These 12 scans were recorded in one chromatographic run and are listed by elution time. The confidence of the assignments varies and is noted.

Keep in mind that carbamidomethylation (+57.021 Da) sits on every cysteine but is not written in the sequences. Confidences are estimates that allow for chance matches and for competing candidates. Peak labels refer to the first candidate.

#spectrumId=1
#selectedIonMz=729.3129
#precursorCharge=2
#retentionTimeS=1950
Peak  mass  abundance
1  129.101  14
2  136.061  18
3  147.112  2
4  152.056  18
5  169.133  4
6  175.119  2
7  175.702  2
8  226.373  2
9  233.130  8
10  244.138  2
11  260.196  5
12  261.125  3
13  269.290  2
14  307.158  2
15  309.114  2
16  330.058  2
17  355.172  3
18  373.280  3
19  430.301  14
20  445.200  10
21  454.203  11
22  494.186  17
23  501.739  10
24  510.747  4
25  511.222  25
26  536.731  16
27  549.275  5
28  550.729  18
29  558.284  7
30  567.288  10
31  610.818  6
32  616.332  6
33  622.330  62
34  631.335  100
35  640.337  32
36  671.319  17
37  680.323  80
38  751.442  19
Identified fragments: 147.112 y1 +K | 260.196 y2 +L | 373.280 y3 +L | 430.301 y4 +G | 751.442 y7 +PSH | 244.138 b2 +SR | 129.101 y1-H2O | 355.172 b3-H2O | 494.186 b9-H3PO4²⁺ | 550.729 b10-H3PO4²⁺ | 680.323 p-H3PO4²⁺
Likeliest peptide: SRES[Phospho]S[Phospho]PSHGLLK [low]; alternatively S[Phospho]RESS[Phospho]PSHGLLK [very low]; alternatively S[Phospho]RES[Phospho]SPSHGLLK [very low]
The peaks do not settle the modification site.

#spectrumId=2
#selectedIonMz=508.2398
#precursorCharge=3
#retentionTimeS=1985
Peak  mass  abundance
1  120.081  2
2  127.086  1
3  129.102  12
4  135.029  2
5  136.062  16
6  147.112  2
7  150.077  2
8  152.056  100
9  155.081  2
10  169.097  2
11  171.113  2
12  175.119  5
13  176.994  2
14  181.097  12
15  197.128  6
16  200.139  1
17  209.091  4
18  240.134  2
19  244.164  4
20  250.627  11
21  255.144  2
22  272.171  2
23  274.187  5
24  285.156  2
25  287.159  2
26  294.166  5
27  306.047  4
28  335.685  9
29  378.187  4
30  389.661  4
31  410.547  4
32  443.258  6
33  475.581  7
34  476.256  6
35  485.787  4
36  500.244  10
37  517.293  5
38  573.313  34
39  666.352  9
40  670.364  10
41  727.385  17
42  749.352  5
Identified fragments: 175.119 y1 +R | 272.171 y2 +P | 476.256 y4 +GF | 573.313 y5 +P | 287.159 y5²⁺ | 670.364 y6 +P | 335.685 y6²⁺ | 727.385 y7 +G | 294.166 b2 +HR | 255.144 y2-NH3 | 500.244 b4-H3PO4 | 250.627 b4-H3PO4²⁺ | 389.661 b6-H2O²⁺ | 378.187 b7-H3PO4²⁺ | 475.581 p-H3PO4³⁺ | 120.081 imm(F)
Likeliest peptide: HRHS[Phospho]PTGPPGFPR [high]

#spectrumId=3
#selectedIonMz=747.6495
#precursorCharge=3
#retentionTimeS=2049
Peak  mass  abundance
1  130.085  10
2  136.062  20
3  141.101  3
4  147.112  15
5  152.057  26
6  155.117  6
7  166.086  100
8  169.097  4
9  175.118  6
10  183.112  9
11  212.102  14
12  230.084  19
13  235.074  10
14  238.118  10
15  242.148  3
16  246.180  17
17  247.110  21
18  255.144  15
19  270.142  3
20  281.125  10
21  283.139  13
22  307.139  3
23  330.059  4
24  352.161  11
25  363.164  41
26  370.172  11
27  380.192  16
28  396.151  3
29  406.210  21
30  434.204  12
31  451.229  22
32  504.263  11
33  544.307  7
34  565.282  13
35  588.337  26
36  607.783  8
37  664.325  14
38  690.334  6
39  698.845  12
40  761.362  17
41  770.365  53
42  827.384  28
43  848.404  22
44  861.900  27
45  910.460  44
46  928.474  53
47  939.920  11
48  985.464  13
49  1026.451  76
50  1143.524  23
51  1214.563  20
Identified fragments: 147.112 y1 +K | 246.180 y2 +V | 504.263 y4 +EE | 690.334 y6 +AD | 761.362 y7 +A | 848.404 y8 +S | 985.464 y9 +H | 1143.524 y11 +GT | 1214.563 y12 +A | 607.783 y12²⁺ | 664.325 y13²⁺ +L | 770.365 y15²⁺ +PD | 827.384 y16²⁺ +N | 247.110 b2 +VM[Oxidation] | 130.085 y1-NH3 | 861.900 y17-H3PO4²⁺ | 183.112 b2-CH4SO | 270.142 b3-CH4SO | 242.148 int LAG
Likeliest peptide: VM[Oxidation]SSS[Phospho]NPDLAGTHSAADEEVK [low]; alternatively VM[Oxidation]S[Phospho]SSNPDLAGTHSAADEEVK [very low]; alternatively VM[Oxidation]SS[Phospho]SNPDLAGTHSAADEEVK [very low]
The peaks do not settle the modification site.

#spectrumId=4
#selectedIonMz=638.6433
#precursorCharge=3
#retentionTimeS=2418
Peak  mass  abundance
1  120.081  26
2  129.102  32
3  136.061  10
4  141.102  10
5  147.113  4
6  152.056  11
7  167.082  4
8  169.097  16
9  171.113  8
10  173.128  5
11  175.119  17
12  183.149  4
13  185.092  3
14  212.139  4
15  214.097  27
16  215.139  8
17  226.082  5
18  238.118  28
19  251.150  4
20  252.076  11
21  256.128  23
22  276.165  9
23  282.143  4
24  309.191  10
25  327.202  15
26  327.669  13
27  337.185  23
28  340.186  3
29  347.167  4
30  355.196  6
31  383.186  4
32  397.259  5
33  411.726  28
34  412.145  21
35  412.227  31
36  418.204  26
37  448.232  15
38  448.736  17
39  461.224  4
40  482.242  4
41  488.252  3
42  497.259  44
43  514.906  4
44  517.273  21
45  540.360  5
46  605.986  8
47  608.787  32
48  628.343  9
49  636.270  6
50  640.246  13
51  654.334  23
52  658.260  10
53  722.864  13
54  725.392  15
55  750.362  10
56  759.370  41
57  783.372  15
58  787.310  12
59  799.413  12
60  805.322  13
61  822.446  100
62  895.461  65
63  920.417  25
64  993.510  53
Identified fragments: 175.119 y1 +R | 347.167 y3 +GD | 418.204 y4 +A | 517.273 y5 +V | 654.334 y6 +H | 327.669 y6²⁺ | 783.372 y7 +E | 448.736 y8²⁺ +L | 993.510 y9 +P | 497.259 y9²⁺ | 383.186 y7-H2O²⁺ | 488.252 y9-H2O²⁺ | 212.139 b2-H3PO4 | 309.191 b3-H3PO4 | 605.986 p-H3PO4³⁺ | 340.186 int PLE
Likeliest peptide: KT[Phospho]PSQEGLPLEHVAGDR [fairly high]; alternatively KTPS[Phospho]QEGLPLEHVAGDR [very low]
The peaks do not settle the modification site.

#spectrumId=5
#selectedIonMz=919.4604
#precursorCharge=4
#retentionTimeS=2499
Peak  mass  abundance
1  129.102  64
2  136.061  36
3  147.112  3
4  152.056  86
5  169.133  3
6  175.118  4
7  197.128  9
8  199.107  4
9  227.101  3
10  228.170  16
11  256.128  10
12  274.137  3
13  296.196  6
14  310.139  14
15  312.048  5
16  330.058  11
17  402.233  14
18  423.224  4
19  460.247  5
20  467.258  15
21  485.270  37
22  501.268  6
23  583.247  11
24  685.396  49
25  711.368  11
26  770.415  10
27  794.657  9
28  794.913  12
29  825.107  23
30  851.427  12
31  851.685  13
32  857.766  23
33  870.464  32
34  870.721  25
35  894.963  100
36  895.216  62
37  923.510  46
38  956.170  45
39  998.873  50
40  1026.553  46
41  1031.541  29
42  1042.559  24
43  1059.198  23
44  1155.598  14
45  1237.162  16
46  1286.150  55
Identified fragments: 175.118 y1 +R | 460.247 y4 +PTS | 685.396 y6 +PK | 1286.150 y23²⁺ | 857.766 y23³⁺ | 956.170 y26³⁺ +PVV | 1031.541 y28³⁺ +PE | 274.137 b3 +SSV | 402.233 b4 +K | 583.247 b5 +T[Phospho] | 1237.162 y23-H3PO4²⁺ | 256.128 b3-H2O | 485.270 b5-H3PO4 | 711.368 b7-H3PO4 | 894.963 p-H3PO4⁴⁺ | 296.196 int PVV | 423.224 int PEPV | 895.216 p-H3PO4⁴⁺ iso1
Likeliest peptide: SSVKT[Phospho]PEPVVPTAPELRPSTSTDRPVT[Phospho]PKPTSR [low]; alternatively SSVKT[Phospho]PEPVVPTAPELRPSTS[Phospho]TDRPVTPKPTSR [very low]; alternatively SSVKT[Phospho]PEPVVPTAPELRPS[Phospho]TSTDRPVTPKPTSR [very low]; alternatively SSVKT[Phospho]PEPVVPTAPELRPSTST[Phospho]DRPVTPKPTSR [very low]
The peaks do not settle the modification site.

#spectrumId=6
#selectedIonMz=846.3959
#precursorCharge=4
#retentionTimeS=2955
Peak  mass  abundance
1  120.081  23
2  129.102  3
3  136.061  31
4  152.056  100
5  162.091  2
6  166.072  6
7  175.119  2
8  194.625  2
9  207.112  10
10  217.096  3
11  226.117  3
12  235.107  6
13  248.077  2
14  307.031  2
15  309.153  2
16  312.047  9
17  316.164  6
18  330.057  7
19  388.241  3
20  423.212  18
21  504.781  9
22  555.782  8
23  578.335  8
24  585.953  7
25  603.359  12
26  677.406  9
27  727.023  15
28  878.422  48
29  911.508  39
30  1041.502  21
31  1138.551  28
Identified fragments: 175.119 y1 +R | 388.241 y3 +GR | 194.625 y3²⁺ | 423.212 y8²⁺ | 235.107 b2 +FS | 603.359 b5 +VIR | 555.782 y11-H3PO4²⁺ | 878.422 y17-H3PO4²⁺ | 1041.502 y20-H3PO4²⁺ | 1138.551 y22-H3PO4²⁺ | 217.096 b2-H2O | 316.164 b3-H2O | 911.508 b8-H3PO4 | 504.781 b9-H3PO4²⁺ | 207.112 a2 | 226.117 int PQ | 120.081 imm(F)
Likeliest peptide: FSVIRPQT[Phospho]PPPQTPSSCLTPVS[Phospho]PGTSDGRR [medium]; alternatively FSVIRPQT[Phospho]PPPQTPSSCLT[Phospho]PVSPGTSDGRR [very low]
The peaks do not settle the modification site.

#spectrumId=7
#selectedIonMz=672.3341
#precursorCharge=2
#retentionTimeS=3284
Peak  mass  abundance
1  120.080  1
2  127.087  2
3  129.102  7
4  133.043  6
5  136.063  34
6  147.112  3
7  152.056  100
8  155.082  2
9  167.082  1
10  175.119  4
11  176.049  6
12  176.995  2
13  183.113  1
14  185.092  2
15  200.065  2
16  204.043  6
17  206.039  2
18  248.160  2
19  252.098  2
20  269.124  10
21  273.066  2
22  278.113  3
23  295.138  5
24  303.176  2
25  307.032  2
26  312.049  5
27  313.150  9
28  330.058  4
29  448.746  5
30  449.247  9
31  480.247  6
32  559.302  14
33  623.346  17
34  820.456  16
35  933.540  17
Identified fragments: 147.112 y1 +K | 248.160 y2 +T | 480.247 y4 +TM | 820.456 y7 +INI | 933.540 y8 +I | 129.102 y1-H2O | 185.092 b2-H3PO4 | 313.150 b3-H3PO4 | 623.346 p-H3PO4²⁺
Likeliest peptide: TT[Phospho]QIINITMTK [low]; alternatively T[Phospho]TQIINITMTK [low]
The peaks do not settle the modification site.

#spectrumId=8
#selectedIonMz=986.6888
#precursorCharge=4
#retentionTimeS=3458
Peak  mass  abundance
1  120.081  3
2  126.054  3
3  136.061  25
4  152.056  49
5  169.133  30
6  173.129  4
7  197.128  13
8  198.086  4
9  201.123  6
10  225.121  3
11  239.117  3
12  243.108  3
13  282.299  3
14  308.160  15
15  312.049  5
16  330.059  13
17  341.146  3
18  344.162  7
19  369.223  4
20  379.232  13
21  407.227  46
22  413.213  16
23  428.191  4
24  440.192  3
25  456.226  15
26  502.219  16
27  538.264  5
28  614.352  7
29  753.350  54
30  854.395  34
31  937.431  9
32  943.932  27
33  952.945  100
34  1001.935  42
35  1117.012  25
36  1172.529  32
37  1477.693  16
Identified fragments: 413.213 y3 +HEK | 753.350 y6 +PQD | 854.395 y7 +T | 1477.693 y13 | 1001.935 y18²⁺ | 308.160 b3 +[Gln->pyro-Glu]-QVP | 407.227 b4 +V | 538.264 b5 +M | 952.945 y18-H3PO4²⁺ | 379.232 a4 | 169.133 int VP-CO | 173.129 int SI-CO | 197.128 int VP | 201.123 int SI | 243.108 int QN | 341.146 int PQD | 428.191 int GQNQ | 456.226 int PVMQ | 120.081 imm(F)
Likeliest peptide: [Gln->pyro-Glu]-QVPVMQGTGM[Oxidation]QGASIQGGSQPGGFS[Phospho]PGQNQVTPQDHEK [low]

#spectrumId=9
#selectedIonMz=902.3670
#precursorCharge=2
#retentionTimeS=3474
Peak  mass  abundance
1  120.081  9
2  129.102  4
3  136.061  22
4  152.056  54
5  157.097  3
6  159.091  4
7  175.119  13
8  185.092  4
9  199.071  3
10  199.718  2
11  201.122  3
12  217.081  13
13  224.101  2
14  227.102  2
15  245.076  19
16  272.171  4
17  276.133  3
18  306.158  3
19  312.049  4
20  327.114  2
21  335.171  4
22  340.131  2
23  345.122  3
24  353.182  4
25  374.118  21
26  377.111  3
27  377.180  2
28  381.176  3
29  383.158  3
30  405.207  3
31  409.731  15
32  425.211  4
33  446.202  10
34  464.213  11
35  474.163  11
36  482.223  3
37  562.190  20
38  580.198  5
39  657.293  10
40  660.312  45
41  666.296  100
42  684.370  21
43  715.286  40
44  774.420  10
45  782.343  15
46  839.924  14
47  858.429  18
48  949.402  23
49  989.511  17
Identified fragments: 175.119 y1 +R | 306.158 y2 +M | 660.312 y5 +PEQ | 949.402 y8 +SSD | 199.071 b2 +[Gln->pyro-Glu]-QS | 580.198 b5 +SLT[Phospho] | 381.176 b4-H2O | 482.223 b5-H3PO4 | 562.190 b5-H2O | 120.081 imm(F)
Likeliest peptide: [Gln->pyro-Glu]-QSSLT[Phospho]FQSSDPEQMR [low]; alternatively [Gln->pyro-Glu]-QSS[Phospho]LTFQSSDPEQMR [very low]
The peaks do not settle the modification site.

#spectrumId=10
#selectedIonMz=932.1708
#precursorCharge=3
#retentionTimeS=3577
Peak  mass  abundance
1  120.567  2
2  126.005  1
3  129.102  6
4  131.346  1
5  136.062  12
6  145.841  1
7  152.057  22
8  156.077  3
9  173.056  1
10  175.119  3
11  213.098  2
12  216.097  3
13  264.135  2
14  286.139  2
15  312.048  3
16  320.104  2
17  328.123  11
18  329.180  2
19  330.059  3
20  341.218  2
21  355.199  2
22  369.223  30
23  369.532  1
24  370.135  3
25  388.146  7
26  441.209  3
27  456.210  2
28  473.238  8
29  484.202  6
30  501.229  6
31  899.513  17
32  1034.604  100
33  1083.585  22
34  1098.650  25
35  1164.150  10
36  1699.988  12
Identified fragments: 175.119 y1 +R | 369.223 y3 +PP | 1083.585 y19²⁺ | 173.056 b2 +GD | 388.146 b4 +TN | 501.229 b5 +I | 1034.604 y19-H3PO4²⁺ | 1098.650 y20-H3PO4²⁺ | 370.135 b4-H2O | 484.202 b5-NH3 | 473.238 a5 | 899.513 p-H3PO4³⁺ | 216.097 int TN | 329.180 int TNI | 341.218 int LQV
Likeliest peptide: GDTNIKPILQVINIRPITTGNS[Phospho]PPR [medium]; alternatively GDTNIKPILQVINIRPITT[Phospho]GNSPPR [very low]; alternatively GDTNIKPILQVINIRPIT[Phospho]TGNSPPR [very low]
The peaks do not settle the modification site.

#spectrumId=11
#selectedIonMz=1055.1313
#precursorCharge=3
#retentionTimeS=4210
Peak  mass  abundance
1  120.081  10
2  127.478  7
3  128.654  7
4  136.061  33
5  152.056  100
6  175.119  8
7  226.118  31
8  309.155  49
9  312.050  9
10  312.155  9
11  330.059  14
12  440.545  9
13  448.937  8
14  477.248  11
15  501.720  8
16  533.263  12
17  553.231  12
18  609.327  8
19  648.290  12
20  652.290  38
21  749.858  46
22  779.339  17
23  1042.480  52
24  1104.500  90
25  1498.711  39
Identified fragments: 175.119 y1 +R | 533.263 y4 +TQE | 648.290 y5 +D | 779.339 y6 +M | 1104.500 y9 +PID | 1498.711 y13 | 749.858 y13²⁺ | 553.231 b5-H3PO4 | 652.290 b6-H3PO4 | 226.118 int PQ | 312.155 int VPD | 120.081 imm(F)
Likeliest peptide: DEPQT[Phospho]VPDVPSFGESPPLSPIDMDTQER [low]; alternatively DEPQTVPDVPS[Phospho]FGESPPLSPIDMDTQER [very low]; alternatively DEPQTVPDVPSFGES[Phospho]PPLSPIDMDTQER [very low]
The peaks do not settle the modification site.

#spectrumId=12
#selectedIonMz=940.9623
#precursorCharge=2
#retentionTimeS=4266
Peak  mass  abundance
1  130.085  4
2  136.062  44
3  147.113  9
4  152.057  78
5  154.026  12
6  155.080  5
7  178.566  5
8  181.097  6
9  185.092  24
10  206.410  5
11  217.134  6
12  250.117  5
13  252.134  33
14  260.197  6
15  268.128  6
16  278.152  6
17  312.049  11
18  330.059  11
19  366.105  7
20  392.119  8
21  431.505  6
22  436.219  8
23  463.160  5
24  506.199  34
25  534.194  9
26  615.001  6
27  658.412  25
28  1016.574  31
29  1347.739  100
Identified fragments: 147.113 y1 +K | 260.197 y2 +I | 658.412 y6 | 1016.574 y9 +PFN | 1347.739 y12 +PFS | 185.092 b2 +SP | 366.105 b3 +T[Phospho] | 463.160 b4 +P | 534.194 b5 +A | 130.085 y1-NH3 | 268.128 b3-H3PO4 | 436.219 b5-H3PO4 | 506.199 a5
Likeliest peptide: SPT[Phospho]PAPFSPFNPTSLIK [fairly high]; alternatively S[Phospho]PTPAPFSPFNPTSLIK [very low]
The peaks do not settle the modification site.

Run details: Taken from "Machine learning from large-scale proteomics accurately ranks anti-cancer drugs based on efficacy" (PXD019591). The sample was taken from Homo sapiens. Recorded for this sample: material: cancer cell line. Protease for the digest: trypsin. Which instrument? Q Exactive Plus.